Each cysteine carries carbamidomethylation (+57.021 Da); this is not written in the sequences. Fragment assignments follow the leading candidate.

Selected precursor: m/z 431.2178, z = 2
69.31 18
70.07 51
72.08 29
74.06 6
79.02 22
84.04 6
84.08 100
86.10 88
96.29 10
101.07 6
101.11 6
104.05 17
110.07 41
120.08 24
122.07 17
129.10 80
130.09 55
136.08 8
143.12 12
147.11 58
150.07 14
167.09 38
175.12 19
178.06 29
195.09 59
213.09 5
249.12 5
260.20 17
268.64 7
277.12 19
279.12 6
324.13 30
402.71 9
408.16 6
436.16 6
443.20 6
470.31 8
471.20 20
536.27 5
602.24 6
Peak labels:
84.08	imm. K-NH3
86.10	imm. L/I
129.10	y1-H2O
195.09	b2
147.11	y1
130.09	y1-NH3
110.07	imm. H
167.09	a2
324.13	b3
120.08	imm. F
471.20	b4
277.12	int(EF)
260.20	y2
104.05	imm. M
402.71	y6^2+
84.04	imm. E-H2O
279.12	int(FM)
602.24	b5
101.11	imm. K
408.16	int(EFM)
443.20	a4
249.12	int(EF-CO)
Sequence: GHEFMLK
Confidence: almost certain, 99%
Alternatives: none
Elemental formula: C39H60N10O10S
Monoisotopic mass: 860.4215 Da
Error: -0.5 ppm
Matched intensity: 72%
Cleavages seen: 6 of 6
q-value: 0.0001
From protein: Respiratory nitrate reductase 1 alpha chain (narG, P09152)
Residues: 724-730
Observed mass: 860.421 Da

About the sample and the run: The sample was taken from Escherichia coli. The digest was prepared with trypsin. These are HCD spectra acquired on Q Exactive.